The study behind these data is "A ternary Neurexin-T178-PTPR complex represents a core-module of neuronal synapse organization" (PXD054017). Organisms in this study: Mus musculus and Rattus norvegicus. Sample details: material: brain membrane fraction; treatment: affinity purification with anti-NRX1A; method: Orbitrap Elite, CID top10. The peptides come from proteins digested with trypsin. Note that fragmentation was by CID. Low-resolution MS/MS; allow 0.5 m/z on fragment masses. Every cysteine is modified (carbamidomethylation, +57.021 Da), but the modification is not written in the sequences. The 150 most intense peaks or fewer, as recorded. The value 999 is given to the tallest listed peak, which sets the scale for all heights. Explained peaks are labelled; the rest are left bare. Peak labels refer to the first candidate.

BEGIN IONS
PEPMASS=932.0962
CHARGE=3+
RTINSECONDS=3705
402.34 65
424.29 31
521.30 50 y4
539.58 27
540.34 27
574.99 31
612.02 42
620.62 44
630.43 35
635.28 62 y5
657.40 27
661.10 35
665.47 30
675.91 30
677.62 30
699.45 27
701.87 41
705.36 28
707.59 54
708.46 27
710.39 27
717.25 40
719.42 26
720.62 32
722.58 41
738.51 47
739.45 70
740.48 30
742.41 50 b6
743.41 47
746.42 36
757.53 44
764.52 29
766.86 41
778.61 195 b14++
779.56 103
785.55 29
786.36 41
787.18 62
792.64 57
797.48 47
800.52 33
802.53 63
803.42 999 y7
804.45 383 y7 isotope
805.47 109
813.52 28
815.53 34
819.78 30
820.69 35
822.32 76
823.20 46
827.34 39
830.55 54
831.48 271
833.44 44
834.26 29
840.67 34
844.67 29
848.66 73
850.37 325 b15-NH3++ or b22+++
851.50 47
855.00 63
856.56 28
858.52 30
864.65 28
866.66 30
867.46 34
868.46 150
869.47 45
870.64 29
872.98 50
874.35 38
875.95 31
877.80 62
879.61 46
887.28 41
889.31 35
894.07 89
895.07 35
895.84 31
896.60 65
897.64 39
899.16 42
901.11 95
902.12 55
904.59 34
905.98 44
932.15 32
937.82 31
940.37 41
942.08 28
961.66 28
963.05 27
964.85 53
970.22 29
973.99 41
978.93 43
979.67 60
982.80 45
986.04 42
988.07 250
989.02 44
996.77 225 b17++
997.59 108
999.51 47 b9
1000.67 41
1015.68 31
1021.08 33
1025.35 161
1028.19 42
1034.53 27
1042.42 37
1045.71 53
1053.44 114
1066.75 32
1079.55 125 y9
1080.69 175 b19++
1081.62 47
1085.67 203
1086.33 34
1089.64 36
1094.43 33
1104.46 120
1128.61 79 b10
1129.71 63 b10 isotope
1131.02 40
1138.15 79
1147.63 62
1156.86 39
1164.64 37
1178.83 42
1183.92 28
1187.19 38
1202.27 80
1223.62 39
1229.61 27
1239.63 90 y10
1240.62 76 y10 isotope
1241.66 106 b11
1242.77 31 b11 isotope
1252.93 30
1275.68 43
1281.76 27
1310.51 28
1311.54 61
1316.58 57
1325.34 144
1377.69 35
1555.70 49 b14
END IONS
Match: AYHEQLSVAEIT[Formyl]NACFEPANQM[Oxidation]VK (prob. 35%)
Observed mass: 2793.267 Da